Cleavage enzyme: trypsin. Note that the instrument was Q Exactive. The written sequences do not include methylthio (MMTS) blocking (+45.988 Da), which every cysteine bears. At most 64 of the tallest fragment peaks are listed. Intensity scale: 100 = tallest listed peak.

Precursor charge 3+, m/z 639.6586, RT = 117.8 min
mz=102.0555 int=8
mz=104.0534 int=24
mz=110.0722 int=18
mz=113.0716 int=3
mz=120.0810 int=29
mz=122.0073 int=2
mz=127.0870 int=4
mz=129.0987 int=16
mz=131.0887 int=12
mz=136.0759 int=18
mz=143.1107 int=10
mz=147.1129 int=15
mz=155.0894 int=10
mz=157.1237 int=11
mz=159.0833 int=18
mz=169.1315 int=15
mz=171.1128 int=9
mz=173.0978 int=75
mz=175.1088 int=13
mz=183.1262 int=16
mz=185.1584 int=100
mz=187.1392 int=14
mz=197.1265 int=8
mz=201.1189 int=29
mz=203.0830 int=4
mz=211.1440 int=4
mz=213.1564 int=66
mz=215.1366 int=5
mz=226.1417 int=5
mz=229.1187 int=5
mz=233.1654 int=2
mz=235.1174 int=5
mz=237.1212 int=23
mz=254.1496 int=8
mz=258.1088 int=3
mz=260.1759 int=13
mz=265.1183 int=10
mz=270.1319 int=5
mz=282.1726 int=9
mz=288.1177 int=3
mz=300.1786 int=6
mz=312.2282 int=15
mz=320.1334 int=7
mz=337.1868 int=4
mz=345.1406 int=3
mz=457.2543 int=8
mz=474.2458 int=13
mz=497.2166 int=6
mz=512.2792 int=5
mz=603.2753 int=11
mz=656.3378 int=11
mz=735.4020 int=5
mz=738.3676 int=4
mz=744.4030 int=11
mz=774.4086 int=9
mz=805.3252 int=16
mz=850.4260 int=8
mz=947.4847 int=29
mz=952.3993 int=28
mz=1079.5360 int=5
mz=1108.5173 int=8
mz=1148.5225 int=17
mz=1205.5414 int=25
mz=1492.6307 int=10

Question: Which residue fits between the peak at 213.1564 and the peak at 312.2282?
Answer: Spacing 99.0718 -> valine (V), residue mass 99.0684.

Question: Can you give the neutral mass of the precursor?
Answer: 1915.954 Da; that is (m/z − 1.00728) times 3.

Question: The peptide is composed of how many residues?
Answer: Length: 18 residues.

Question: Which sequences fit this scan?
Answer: VIVISAEGPVFCSGHDLK
Confidence: firm, 99%
Lower-ranked matches: nothing close

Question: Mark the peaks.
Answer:
m/z 102.0555: imm E
m/z 110.0722: imm H
m/z 120.0810: imm F
m/z 147.1129: y1
m/z 213.1564: b2
m/z 254.1496: int GPV
m/z 258.1088: int AEG
m/z 288.1177: int SAE
m/z 312.2282: b3
m/z 345.1406: int SAEG
m/z 512.2792: y4
m/z 603.2753: y11(2+)
m/z 656.3378: y6
m/z 805.3252: y7
m/z 952.3993: y8
m/z 1148.5225: y10
m/z 1205.5414: y11
m/z 1492.6307: y14

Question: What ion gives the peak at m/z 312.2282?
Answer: The ion at m/z 312.2282 is b3, corresponding to the first 3 residues (VIV), charge 1+.

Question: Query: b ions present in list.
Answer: b2 and b3.

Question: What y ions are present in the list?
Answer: y1, y4, y6, y7, y8, y10, y11 and y14.